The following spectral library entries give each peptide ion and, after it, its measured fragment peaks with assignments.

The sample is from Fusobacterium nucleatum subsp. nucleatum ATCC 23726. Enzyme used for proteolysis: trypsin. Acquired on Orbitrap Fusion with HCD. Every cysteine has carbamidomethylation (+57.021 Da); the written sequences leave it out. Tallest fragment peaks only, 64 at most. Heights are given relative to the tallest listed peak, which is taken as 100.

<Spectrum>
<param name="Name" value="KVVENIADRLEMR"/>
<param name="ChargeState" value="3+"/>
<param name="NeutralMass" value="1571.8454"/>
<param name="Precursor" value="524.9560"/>
<mz>136.076 143.118 147.113 167.082 171.113 171.149 175.119 183.150 185.165 188.038 189.087 195.077 196.061 199.145 199.181 200.140 201.124 205.065 211.145 217.082 228.135 228.171 229.119 244.093 259.075 266.162 284.173 306.160 330.167 343.162 352.698 442.278 519.942 520.270 531.315 543.326 548.288 559.294 593.331 614.364 614.811 623.816 625.368 673.350 687.363 704.388 722.884 727.876 729.390 772.437 789.453 802.389 840.485 841.487 842.481 873.427 955.532 956.532 986.510 1012.544 1040.539 1100.553 1139.606 1229.598</mz>
<rel>8 24 11 4 6 7 16 18 4 7 6 6 3 4 6 5 6 10 6 15 3 4 7 4 6 3 8 33 7 6 22 10 7 12 4 5 5 24 5 12 4 22 4 100 4 4 63 9 15 6 3 7 5 10 22 15 3 3 4 3 12 5 7 4</rel>
<label>"" "" "" "" "" "int VV-CO" "y(1)" "" "" "" "" "" "" "int VV" "" "int NI-CO" "int VE-CO" "" "b(2)-NH3" "" "int NI" "b(2)" "int VE" "int EN" "" "" "" "y(2)" "" "int VEN" "y(5)++" "" "" "" "" "" "y(4)" "y(9)++" "" "" "y(10)-H2O++" "y(10)++" "" "y(11)++" "y(5)-NH3" "y(5)" "y(12)++" "" "" "" "" "y(6)-NH3" "" "" "" "y(7)-NH3" "" "" "y(8)-NH3" "" "" "y(9)-NH3" "" "y(10)-NH3"</label>
</Spectrum>
How sure: 99%

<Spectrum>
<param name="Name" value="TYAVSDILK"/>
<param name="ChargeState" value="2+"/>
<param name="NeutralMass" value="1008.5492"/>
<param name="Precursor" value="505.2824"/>
<mz>101.071 104.053 110.071 120.081 129.102 130.086 136.076 143.118 147.113 159.092 171.113 175.119 176.107 177.103 191.118 192.102 193.097 196.145 197.129 199.181 201.124 203.118 207.113 212.103 214.155 219.113 221.129 224.140 229.119 235.108 237.124 242.150 246.157 260.197 265.119 302.099 302.135 316.151 336.156 355.162 373.173 373.282 387.188 387.225 415.220 429.235 458.262 464.252 468.252 473.321 485.284 486.257 500.273 529.347 575.341 613.259 636.384 644.374 671.364 674.409 723.416 727.412 745.447 893.520</mz>
<rel>7 3 4 30 10 5 24 10 10 13 10 9 8 3 6 8 5 3 4 3 4 5 3 3 8 3 3 3 3 6 100 3 7 13 17 4 6 9 5 4 18 6 6 3 3 3 8 3 3 4 14 7 3 4 11 3 3 5 3 9 6 5 27 3</rel>
<label>"" "" "" "" "y(1)-H2O" "y(1)-NH3" "imm Y" "int AV-CO" "y(1)" "" "int AV" "" "" "" "" "" "" "" "" "" "int DI-CO" "" "int YA-CO" "" "" "" "" "" "int DI" "int YA" "a(2)" "" "" "y(2)" "b(2)" "" "int VSD" "int SDI" "b(3)" "" "int AVSD" "y(3)" "" "" "int VSDI" "int SDIL" "" "" "" "" "" "" "" "" "y(5)" "" "" "" "" "y(6)" "" "" "y(7)" ""</label>
</Spectrum>
How sure: 99%

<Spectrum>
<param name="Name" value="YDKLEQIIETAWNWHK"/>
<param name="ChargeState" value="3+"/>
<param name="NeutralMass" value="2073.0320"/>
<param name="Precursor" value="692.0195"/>
<mz>157.134 159.092 173.129 173.449 173.458 185.129 197.129 199.181 201.124 207.113 213.087 215.139 226.119 227.176 229.119 230.078 235.108 243.135 266.162 283.145 284.172 300.156 301.130 324.146 371.193 373.282 379.209 389.193 403.162 407.194 470.253 502.268 516.247 518.227 520.279 584.296 612.374 631.311 642.391 649.322 757.420 760.359 770.378 775.439 777.382 786.476 828.457 841.414 862.475 873.443 886.541 890.466 922.508 925.431 929.505 942.462 1042.591 1053.495 1071.506 1085.570 1099.614 1156.614 1184.594 1200.662</mz>
<rel>19 34 12 21 17 23 10 13 100 15 10 25 10 10 71 13 19 24 20 9 47 37 13 18 17 9 9 9 18 11 26 12 10 10 19 29 10 14 17 16 25 15 39 21 62 11 37 29 10 11 10 54 26 13 62 38 12 21 44 20 16 13 15 18</rel>
<label>"" "imm W" "" "" "" "" "" "" "" "" "" "" "" "" "" "" "" "" "y(2)-H2O" "" "y(2)" "" "" "" "int LEQ" "" "" "b(6)++" "" "b(3)" "y(3)" "" "" "" "b(4)" "y(4)" "" "b(5)-H2O" "" "b(5)" "" "b(6)-NH3" "y(5)" "" "b(6)" "" "" "y(6)" "a(7)" "b(7)-NH3" "" "b(7)" "" "y(7)-NH3" "" "y(7)" "" "y(8)-H2O" "y(8)" "" "" "" "y(9)" ""</label>
</Spectrum>
How sure: 99%

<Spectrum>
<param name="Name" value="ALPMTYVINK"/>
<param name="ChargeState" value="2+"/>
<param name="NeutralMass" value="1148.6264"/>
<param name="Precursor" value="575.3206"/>
<mz>110.071 120.081 129.102 130.086 136.076 147.113 153.102 157.134 170.093 171.077 173.129 185.129 185.165 188.103 198.088 199.181 201.106 201.124 211.145 213.160 216.098 226.119 227.176 229.101 240.135 243.134 244.130 258.145 261.156 263.140 265.119 274.104 276.156 291.167 311.172 312.138 328.188 329.185 330.149 364.188 374.241 431.197 446.262 473.309 474.256 475.202 483.261 493.213 495.227 553.299 564.286 565.299 577.303 592.282 598.322 636.373 688.335 706.346 737.421 741.362 819.429 868.462 932.514 965.514</mz>
<rel>15 28 88 41 37 74 68 100 22 20 14 30 26 15 36 54 91 18 19 17 20 26 28 52 15 17 19 47 82 19 31 36 36 19 33 18 17 15 41 42 56 19 48 30 18 16 26 37 16 22 20 21 54 39 27 25 25 74 91 33 39 50 16 24</rel>
<label>"" "" "y(1)-H2O" "y(1)-NH3" "imm Y" "y(1)" "" "a(2)" "" "" "" "b(2)" "" "" "" "" "" "" "" "" "" "" "" "" "" "" "y(2)-NH3" "" "y(2)" "" "" "" "" "" "" "int PMT-H2O" "" "" "int PMT" "int TYV" "y(3)" "" "" "y(4)" "y(8)-H2O++" "" "y(8)++" "int PMTY" "int MTYV" "" "" "" "" "int PMTYV" "" "y(5)" "" "" "y(6)" "" "" "y(7)" "" "y(8)"</label>
</Spectrum>
How sure: 99%